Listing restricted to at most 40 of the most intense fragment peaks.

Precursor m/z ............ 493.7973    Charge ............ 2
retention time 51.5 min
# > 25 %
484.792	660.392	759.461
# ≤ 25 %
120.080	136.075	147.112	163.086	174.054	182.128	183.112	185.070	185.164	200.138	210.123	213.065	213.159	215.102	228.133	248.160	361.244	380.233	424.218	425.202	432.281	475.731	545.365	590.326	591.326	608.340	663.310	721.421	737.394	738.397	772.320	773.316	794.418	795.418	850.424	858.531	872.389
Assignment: QVVDLALTK (prob. 99%)
Mods: none
Molecular formula: C44H79N11O14
Monoisotopic mass: 985.5808 Da
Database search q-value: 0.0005
Observed mass: 985.580 Da
Assigned peaks: 147.112 = y1, 200.138 = a2, 210.123 = b2-H2O, 215.102 = int VD, 228.133 = b2, 248.160 = y2, 361.244 = y3, 380.233 = y7++, 424.218 = b4-H2O, 425.202 = b4-NH3, 432.281 = y4, 484.792 = parent-H2O++, 545.365 = y5, 608.340 = b6-H2O, 660.392 = y6, 721.421 = b7-H2O, 759.461 = y7, 858.531 = y8

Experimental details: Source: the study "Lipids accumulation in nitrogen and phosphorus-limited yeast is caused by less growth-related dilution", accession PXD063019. Species listed for the study: Yarrowia lipolytica and Rhodotorula toruloides. Conditions of this sample: strain: IFO0880; material: cells; method: label-free data-dependent acquisition, Orbitrap Fusion Lumos. Protein digestion was performed with trypsin. Tandem mass spectra were obtained by HCD.